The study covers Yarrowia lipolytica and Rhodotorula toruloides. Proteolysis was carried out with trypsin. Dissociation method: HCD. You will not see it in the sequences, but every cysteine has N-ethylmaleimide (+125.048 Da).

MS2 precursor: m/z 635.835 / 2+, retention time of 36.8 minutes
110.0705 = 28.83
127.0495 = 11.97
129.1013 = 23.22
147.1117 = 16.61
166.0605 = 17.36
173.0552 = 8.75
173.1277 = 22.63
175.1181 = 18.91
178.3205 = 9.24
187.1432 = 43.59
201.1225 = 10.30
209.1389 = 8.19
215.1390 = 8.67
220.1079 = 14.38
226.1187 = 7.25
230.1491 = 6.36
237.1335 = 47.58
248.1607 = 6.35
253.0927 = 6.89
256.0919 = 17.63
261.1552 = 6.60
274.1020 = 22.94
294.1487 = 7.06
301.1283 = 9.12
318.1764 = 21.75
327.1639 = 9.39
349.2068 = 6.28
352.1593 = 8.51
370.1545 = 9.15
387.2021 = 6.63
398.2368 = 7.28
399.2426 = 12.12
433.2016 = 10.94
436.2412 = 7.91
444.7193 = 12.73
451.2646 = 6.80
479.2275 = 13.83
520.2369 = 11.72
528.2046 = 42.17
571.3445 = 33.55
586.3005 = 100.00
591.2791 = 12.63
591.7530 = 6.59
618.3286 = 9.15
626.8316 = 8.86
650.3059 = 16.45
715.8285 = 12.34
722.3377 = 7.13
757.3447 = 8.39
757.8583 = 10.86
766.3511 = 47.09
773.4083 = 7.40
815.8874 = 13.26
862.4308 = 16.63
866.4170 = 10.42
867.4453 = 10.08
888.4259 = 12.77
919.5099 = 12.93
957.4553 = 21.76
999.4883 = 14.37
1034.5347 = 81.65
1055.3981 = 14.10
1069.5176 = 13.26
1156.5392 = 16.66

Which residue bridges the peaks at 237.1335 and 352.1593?
Observed 115.0258, residue mass 115.0269, matched to aspartate (D).

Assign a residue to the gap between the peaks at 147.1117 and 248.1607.
Difference 101.0490, in line with threonine (T) (residue mass 101.0477).

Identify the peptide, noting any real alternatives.
VHDADALLSTTK
Match confidence: 0.99
Alternatives: -

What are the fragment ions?
ion	m/z
y1	147.1117
y2	248.1607
y3	349.2068
y4	436.2412
y9	919.5099
y10	1034.5347
y11++	586.3005
b2	237.1335
b3	352.1593
b7	722.3377
y1-H2O	129.1013
y2-H2O	230.1491
a2	209.1389
precursor-H2O++	626.8316
H immonium	110.0705

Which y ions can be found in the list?
y1, y2, y3, y4, y9, y10 and y11.